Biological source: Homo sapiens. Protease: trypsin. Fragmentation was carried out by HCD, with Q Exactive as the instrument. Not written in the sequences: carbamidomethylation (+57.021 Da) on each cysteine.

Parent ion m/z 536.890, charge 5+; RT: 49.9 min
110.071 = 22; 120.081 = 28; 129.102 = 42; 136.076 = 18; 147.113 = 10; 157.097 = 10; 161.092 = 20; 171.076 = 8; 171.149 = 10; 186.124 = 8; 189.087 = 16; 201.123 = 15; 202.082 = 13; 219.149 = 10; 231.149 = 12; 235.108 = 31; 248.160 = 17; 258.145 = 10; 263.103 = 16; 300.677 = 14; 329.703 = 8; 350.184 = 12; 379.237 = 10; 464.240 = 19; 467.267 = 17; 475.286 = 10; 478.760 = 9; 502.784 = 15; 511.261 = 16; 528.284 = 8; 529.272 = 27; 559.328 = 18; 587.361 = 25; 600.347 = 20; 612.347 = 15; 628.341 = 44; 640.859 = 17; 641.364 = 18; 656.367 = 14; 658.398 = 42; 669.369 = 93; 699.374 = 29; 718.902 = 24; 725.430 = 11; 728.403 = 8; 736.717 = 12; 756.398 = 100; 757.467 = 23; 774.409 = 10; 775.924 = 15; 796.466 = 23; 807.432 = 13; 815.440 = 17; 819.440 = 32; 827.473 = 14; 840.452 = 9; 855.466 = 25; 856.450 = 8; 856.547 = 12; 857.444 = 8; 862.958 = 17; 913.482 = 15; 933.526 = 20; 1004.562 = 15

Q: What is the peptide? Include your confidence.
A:
1. DGRISVAGVTSSNVGYLAHAIHQVTK (99%)

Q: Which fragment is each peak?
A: [(110.071, "immonium H"), (129.102, "y1-H2O"), (136.076, "immonium Y"), (147.113, "y1"), (157.097, "int. GV"), (161.092, "int. TS-CO"), (171.076, "int. TS-H2O"), (189.087, "int. TS"), (201.123, "int. IS"), (202.082, "int. SN"), (248.160, "y2"), (258.145, "int. SVA"), (467.267, "y8^2"), (475.286, "y4"), (478.760, "b10^2"), (502.784, "y9^2"), (511.261, "b5-H2O"), (529.272, "b5"), (559.328, "y10^2"), (600.347, "a6"), (612.347, "y5"), (628.341, "b6"), (640.859, "y11^2"), (641.364, "y11^2 M+1"), (669.369, "y12^2"), (699.374, "b7"), (718.902, "y13^2"), (725.430, "y6"), (728.403, "a8"), (756.398, "b8"), (775.924, "y14^2"), (796.466, "y7"), (819.440, "y15^2"), (827.473, "a9"), (855.466, "b9"), (862.958, "y16^2"), (913.482, "y17^2"), (933.526, "y8"), (1004.562, "y9")]

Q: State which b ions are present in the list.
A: b5, b6, b7, b8, b9 and b10.

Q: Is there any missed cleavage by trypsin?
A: Missed cleavages: 1; C-terminal to R3.

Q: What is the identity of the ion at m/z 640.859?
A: The ion observed at m/z 640.859 is y11^2. It represents the last 11 residues (YLAHAIHQVTK), charge 2+.

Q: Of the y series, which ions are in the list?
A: y1, y2, y4, y5, y6, y7, y8, y9, y10, y11, y12, y13, y14, y15, y16 and y17.